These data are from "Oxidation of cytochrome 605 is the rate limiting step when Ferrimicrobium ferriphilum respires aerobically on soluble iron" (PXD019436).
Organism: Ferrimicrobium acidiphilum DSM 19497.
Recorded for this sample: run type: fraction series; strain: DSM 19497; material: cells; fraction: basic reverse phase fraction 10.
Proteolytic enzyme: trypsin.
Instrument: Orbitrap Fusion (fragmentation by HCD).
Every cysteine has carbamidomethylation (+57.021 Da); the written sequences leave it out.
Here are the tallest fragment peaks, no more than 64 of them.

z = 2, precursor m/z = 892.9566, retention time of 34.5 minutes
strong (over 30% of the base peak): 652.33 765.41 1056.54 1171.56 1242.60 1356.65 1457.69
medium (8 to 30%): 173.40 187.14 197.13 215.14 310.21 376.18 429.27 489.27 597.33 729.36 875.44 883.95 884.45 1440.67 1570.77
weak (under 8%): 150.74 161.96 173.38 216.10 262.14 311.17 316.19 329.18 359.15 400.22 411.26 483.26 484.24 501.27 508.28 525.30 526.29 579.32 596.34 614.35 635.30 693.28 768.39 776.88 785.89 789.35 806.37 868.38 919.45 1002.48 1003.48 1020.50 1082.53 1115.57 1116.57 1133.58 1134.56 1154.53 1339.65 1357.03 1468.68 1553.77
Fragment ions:
- 262.14: y2 +DK
- 376.18: y3 +N
- 489.27: y4 +L
- 652.33: y5 +Y
- 765.41: y6 +I
- 1056.54: y8 +YQ
- 1171.56: y9 +D
- 1242.60: y10 +A
- 1356.65: y11 +N
- 1457.69: y12 +T
- 1570.77: y13 +I
- 785.89: y13++
- 215.14: b2 +LT
- 429.27: b4 +IT
- 614.35: b6 +NA
- 1020.50: b9 +DYQ
- 1133.58: b10 +I
- 359.15: y3-NH3
- 635.30: y5-NH3
- 1154.53: y9-NH3
- 1440.67: y12-NH3
- 776.88: y13-H2O++
- 197.13: b2-H2O
- 310.21: b3-H2O
- 411.26: b4-H2O
- 525.30: b5-H2O
- 526.29: b5-NH3
- 596.34: b6-H2O
- 597.33: b6-NH3
- 1002.48: b9-H2O
- 1003.48: b9-NH3
- 1115.57: b10-H2O
- 187.14: a2
- 883.95: prec-H2O++
- 884.45: prec-NH3++
- 216.10: int(TN)
- 311.17: int(ITN-H2O)
- 316.19: int(TIT)
- 329.18: int(ITN)
- 400.22: int(ITNA)
- 1116.57: b10-H2O 13C
ID: LTITNADYQIYLNDK (secure, 99%)
Elemental formula: C80H125N19O27
Monoisotopic mass: 1783.8992 Da
Share of listed intensity explained: 87%
Bonds covered: 11 of 14
Protein match: D-alanyl-D-alanine carboxypeptidase (FEAC_08450, A0A0D8FWD0)
Order taken from the database: L1-T2, Y8-Q9, D14-K15